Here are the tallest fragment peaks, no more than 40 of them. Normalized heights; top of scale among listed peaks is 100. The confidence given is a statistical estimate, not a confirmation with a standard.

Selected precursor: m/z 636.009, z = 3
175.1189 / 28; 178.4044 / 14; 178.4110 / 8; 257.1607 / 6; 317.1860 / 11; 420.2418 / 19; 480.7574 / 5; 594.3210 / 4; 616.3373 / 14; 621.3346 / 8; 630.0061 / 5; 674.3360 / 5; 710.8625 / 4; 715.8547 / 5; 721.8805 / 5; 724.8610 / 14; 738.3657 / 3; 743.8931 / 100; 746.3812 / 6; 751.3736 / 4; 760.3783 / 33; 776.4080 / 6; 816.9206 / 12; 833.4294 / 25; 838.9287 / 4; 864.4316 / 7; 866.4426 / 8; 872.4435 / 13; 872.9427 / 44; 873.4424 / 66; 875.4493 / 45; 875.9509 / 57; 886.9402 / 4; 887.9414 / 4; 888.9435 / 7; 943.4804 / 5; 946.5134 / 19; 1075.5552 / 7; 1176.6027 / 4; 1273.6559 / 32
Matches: {"(tmtpro)-DGRPTELGGC(cam)TAIVR": 0.99}
PTMs: a TMTpro tag on the N-terminus and carbamidomethylation on C10; Molecular formula: C73[13C]7H137N23[15N]2O26S; Calculated mass: 1905.0063 Da; Share of listed intensity explained: 54%; Bonds covered: 13 of 14; Taxon: Homo sapiens; Residues the ladder does not order: G2-R3
Matched peaks: {"175.1189": "y1", "257.1607": "y2-NH3", "317.1860": "b3 2+", "420.2418": "b1", "480.7574": "b6 2+", "594.3210": "b9 2+", "616.3373": "b3-NH3", "630.0061": "parent-H2O 3+", "674.3360": "b10 2+", "715.8547": "b11-H2O 2+", "724.8610": "b11 2+", "743.8931": "y14 2+", "751.3736": "b12-H2O 2+", "760.3783": "b12 2+", "776.4080": "y7", "816.9206": "b13 2+", "833.4294": "y8", "943.4804": "b6-NH3", "946.5134": "y9", "1075.5552": "y10", "1176.6027": "y11", "1273.6559": "y12"}

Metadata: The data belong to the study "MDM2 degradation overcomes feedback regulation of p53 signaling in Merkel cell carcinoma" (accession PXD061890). This sample is of Homo sapiens origin. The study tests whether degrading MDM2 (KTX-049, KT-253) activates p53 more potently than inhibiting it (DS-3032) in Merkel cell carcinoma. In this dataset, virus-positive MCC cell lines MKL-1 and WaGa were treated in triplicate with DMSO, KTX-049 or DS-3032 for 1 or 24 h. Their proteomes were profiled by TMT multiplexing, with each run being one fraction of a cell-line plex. Protein cleavage by trypsin. The mass spectrometer used was Orbitrap Fusion Lumos, with HCD as the fragmentation method.